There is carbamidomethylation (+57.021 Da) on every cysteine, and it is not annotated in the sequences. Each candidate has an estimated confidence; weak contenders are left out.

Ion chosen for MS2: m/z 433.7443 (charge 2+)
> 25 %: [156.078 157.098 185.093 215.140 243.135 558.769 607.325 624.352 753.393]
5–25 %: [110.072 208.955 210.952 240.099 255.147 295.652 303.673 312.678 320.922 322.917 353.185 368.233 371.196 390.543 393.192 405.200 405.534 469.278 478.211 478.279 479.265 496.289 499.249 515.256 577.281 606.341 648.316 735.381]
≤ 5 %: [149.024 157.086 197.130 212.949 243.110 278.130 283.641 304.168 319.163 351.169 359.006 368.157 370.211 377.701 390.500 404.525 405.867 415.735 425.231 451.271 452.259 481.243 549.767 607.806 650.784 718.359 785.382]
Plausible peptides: {"LEQQLVH": "99%"}
Modifications: none; Chemical formula: C38H63N11O12; Monoisotopic mass: 865.4658 Da; Precursor error: +9.5 ppm; From protein: Aspartyl aminopeptidase (DNPEP, Q9ULA0); Position in protein: 160-166; Organism: Homo sapiens; Measured neutral mass: 865.474 Da; Order not fixed by the main ion series: none
Marked peaks: 156.078 y1 +H; 255.147 y2 +V; 368.233 y3 +L; 496.289 y4 +Q; 624.352 y5 +Q; 312.678 y5 2+; 753.393 y6 +E; 243.135 b2 +LE; 371.196 b3 +Q; 499.249 b4 +Q; 478.279 y4-H2O; 479.265 y4-NH3; 607.325 y5-NH3; 304.168 y5-NH3 2+; 735.381 y6-H2O; 353.185 b3-H2O; 481.243 b4-H2O; 215.140 a2; 425.231 parent-NH3 2+; 370.211 int QQL; 469.278 int QQLV; 110.072 immonium H

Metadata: The sample comes from Homo sapiens. Tandem mass spectra were obtained by HCD.